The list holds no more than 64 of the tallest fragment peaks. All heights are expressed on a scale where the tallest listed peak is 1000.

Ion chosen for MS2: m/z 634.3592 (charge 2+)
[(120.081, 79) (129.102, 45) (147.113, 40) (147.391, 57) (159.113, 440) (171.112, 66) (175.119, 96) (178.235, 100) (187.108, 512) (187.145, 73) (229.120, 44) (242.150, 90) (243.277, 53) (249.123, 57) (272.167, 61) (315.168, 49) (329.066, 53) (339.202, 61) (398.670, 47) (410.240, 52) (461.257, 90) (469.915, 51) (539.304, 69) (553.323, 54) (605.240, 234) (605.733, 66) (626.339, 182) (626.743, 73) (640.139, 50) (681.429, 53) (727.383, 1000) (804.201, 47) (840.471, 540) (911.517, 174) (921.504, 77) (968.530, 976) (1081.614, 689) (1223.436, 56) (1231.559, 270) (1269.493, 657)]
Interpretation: SVLGAITSVQHR 99%
Formula: C54H94N18O17 | Calculated mass: 1266.7044 Da | Mass error: -0.5 ppm | Backbone bonds with an ion: 8 of 11 | Cleavage: one end was not made by the enzyme | Order not fixed by the main ion series: S1-V2, V9-H11
Peak assignments: 159.11: a2, 171.11: int. LG, 175.12: y1, 187.11: b2, 242.15: int. LGA, 315.17: int. SVQ, 339.20: b4-H2O, 410.24: b5-H2O, 539.30: y4, 626.34: y5, 727.38: y6, 840.47: y7, 911.52: y8, 968.53: y9, 1081.61: y10

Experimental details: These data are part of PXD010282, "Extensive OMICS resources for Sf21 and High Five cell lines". The study covers Spodoptera frugiperda and Trichoplusia ni. Conditions of this sample: strain: High Five; material: cells; extract: tryptic peptides, high pH reversed-phase prefractionated; method: MaxQuant Andromeda peak list, HCD FTMS. The proteins underwent trypsin digestion. The software merged each recognised isotope cluster into one peak at charge 1.